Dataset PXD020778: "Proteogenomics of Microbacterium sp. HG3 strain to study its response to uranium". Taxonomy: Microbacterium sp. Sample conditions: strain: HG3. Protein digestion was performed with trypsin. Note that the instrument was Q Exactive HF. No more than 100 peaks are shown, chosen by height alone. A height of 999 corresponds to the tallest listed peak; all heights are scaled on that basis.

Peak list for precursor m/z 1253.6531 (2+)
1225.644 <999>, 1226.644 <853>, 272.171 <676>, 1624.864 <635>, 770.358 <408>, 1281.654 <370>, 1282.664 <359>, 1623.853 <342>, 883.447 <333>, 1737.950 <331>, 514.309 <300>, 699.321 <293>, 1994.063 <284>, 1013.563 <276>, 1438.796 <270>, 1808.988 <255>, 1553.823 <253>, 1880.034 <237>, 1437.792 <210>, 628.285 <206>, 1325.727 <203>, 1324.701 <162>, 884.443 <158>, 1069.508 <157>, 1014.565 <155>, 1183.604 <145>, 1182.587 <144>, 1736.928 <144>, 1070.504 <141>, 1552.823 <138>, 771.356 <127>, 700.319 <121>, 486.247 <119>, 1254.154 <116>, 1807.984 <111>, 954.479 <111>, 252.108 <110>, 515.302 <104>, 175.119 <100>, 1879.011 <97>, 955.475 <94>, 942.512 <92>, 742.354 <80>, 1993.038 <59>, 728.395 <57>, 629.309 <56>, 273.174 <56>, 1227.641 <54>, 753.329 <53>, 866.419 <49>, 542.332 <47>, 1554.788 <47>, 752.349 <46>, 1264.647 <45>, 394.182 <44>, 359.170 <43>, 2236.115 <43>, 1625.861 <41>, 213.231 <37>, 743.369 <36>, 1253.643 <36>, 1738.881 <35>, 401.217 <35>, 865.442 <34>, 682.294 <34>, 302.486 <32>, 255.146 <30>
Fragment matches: 175.119 -> y1 | 252.108 -> internal-HN | 255.146 -> y2-NH3 | 272.171 -> y2 | 273.174 -> y2+i | 359.170 -> b3-H2O | 394.182 -> internal-HNAA | 401.217 -> y3 | 628.285 -> b5 | 682.294 -> b6-NH3 | 699.321 -> b6 | 700.319 -> b6+i | 728.395 -> y6 | 752.349 -> b7-H2O | 753.329 -> b7-NH3 | 770.358 -> b7 | 771.356 -> b7+i | 865.442 -> b8-H2O | 866.419 -> b8-NH3 | 883.447 -> b8 | 884.443 -> b8+i | 942.512 -> y8 | 954.479 -> b9 | 955.475 -> b9+i | 1013.563 -> y9 | 1014.565 -> y9+i | 1069.508 -> b10 | 1070.504 -> b10+i | 1182.587 -> b11 | 1225.644 -> y11 | 1226.644 -> y11+i | 1227.641 -> y11+2i | 1253.643 -> precursor^2 | 1264.647 -> b12-NH3 | 1281.654 -> b12 | 1282.664 -> b12+i | 1324.701 -> y12 | 1437.792 -> y13 | 1438.796 -> y13+i | 1552.823 -> y14 | 1553.823 -> y14+i | 1623.853 -> y15 | 1624.864 -> y15+i | 1625.861 -> y15+2i | 1736.928 -> y16 | 1807.984 -> y17 | 1879.011 -> y18
Top hit: FTQHNAAIADLVPDATIVDLEPR
Certainty: 99%
Could also be: none
PTMs: none
Precursor mass error: +2.1 ppm
Bond coverage: 14 of 22
Precursor neutral mass: 2505.292 Da
Order taken from the database: F1-N5, P13-D14, T16-I17, V18-L20